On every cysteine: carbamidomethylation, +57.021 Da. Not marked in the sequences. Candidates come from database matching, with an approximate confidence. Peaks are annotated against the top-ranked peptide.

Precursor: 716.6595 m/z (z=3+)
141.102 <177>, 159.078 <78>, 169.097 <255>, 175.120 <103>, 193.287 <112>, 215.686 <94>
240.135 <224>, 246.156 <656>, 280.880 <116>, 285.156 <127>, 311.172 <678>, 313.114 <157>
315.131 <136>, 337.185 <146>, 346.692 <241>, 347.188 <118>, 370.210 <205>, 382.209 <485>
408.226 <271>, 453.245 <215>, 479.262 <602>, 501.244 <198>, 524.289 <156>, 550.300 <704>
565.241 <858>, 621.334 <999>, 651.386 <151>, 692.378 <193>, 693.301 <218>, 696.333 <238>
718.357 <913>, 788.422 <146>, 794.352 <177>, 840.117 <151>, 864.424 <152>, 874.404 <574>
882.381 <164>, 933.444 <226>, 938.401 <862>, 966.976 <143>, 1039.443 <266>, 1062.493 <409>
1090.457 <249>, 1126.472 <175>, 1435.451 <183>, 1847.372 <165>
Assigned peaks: 175.120 y1+ | 246.156 y2+ | 565.241 y5+ | 693.301 y6+ | 794.352 y7+ | 938.401 y9+ | 1039.443 y10+ | 1126.472 y11+ | 169.097 b2+ | 337.185 b4+ | 408.226 b5+ | 479.262 b6+ | 550.300 b7+ | 621.334 b8+ | 692.378 b9+ | 864.424 b11+ | 501.244 y5-CH4SO+ | 874.404 y9-CH4SO+ | 933.444 b12-H2O+ | 141.102 a2+ | 159.078 internal-SA | 240.135 internal-APA | 285.156 internal-AAAA | 311.172 internal-APAA | 315.131 internal-AAGD | 382.209 internal-PAAAA | 453.245 internal-PAAAAA
Peptide: PAPAAAAAAGDSASTGSTQGM[Oxidation]DAR, 99%
Precursor error: +0.8 ppm; Species: Bdellovibrio bacteriovorus; Residues the ladder does not order: P1-A2, P3-A4, G10-D11, S12-A13, G16-S17, G20-D22

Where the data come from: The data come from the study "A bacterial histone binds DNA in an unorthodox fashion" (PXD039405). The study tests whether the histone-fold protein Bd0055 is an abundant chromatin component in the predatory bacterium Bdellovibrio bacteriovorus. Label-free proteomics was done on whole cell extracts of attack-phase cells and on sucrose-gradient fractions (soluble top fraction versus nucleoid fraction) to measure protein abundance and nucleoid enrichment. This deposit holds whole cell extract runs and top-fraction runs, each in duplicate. Conditions of this sample: organism: Bdellovibrio bacteriovorus; material: cells; extract: whole cell extract; method: Q Exactive, HCD, 120 min gradient. enzyme=trypsin. Dissociation method: HCD.